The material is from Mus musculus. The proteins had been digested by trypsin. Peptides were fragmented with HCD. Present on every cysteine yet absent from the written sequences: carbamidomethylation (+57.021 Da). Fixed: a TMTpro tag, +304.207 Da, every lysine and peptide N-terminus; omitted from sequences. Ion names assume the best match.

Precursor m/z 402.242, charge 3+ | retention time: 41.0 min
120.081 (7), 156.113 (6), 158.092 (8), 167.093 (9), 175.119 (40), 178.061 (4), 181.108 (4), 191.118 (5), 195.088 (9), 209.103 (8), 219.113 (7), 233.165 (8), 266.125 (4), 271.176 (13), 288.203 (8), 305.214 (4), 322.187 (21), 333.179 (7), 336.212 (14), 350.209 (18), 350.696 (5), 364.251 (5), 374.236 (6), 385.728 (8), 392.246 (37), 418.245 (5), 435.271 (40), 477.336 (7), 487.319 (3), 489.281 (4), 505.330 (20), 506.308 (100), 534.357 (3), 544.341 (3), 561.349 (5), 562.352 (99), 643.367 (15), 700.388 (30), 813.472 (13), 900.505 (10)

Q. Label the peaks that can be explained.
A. y1 at 175.119; y2 at 288.203; y3 at 435.271; y4 at 506.308; y5 at 643.367; y5++ at 322.187; y6 at 700.388; y6++ at 350.696; y7 at 813.472; b1 at 392.246; b2 at 505.330; b3 at 562.352; b4++ at 350.209; b5++ at 385.728; y1-NH3 at 158.092; y2-NH3 at 271.176; y3-NH3 at 418.245; y4-NH3 at 489.281; b2-H2O at 487.319; b3-H2O at 544.341; a1 at 364.251; a2 at 477.336; a3 at 534.357; int GH-CO at 167.093; int HA-CO at 181.108; int AF-CO at 191.118; int GH at 195.088; int HA at 209.103; int AF at 219.113; int GHA at 266.125; immonium F at 120.081; whole tag at 305.214

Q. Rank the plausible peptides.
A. SLGHAFIR
Probability: 0.99

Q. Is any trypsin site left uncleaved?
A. It has none.

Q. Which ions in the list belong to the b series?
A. b1, b2, b3, b4 and b5.

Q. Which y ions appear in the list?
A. y1, y2, y3, y4, y5, y6 and y7.

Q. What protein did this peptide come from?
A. Palmitoyl-protein thioesterase ABHD10, mitochondrial (Abhd10, Q6PE15), residues 93 to 100.